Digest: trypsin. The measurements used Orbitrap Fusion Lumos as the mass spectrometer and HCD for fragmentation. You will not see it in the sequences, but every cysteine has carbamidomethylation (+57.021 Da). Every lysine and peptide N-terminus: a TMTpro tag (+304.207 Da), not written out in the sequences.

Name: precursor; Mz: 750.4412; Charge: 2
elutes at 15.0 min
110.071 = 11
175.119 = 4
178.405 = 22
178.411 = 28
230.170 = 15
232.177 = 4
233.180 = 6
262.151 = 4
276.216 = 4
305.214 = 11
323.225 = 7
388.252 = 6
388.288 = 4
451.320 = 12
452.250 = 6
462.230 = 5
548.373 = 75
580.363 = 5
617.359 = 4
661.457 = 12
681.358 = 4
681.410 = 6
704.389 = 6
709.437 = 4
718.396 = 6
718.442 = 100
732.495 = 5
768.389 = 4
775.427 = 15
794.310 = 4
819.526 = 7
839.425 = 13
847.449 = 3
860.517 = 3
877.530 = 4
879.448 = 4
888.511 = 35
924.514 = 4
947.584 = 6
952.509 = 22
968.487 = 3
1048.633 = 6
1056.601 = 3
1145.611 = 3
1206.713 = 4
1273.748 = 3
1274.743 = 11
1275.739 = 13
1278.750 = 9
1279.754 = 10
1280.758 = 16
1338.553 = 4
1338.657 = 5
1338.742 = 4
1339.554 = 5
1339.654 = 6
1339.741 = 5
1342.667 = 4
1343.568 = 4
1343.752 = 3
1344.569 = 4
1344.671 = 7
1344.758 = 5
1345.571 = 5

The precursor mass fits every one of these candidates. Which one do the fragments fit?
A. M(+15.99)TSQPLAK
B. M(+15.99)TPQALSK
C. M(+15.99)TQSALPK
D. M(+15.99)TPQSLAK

The answer is M(+15.99)TQSALPK, option C.

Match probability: 0.99
Explained peaks: 718.44: p-CH4SO++ | 548.37: y2 | 888.51: b6-CH4SO | 952.51: b6 | 775.43: b5-CH4SO | 839.43: b5 | 451.32: y1 | 661.46: y3 | 305.21: cleaved tag | 819.53: y5 | 704.39: b4-CH4SO | 452.25: b1 | 947.58: y6 | 1048.63: y7 | 732.50: y4 | 768.39: b4 | 617.36: b3-CH4SO | 681.36: b3 | 924.51: a6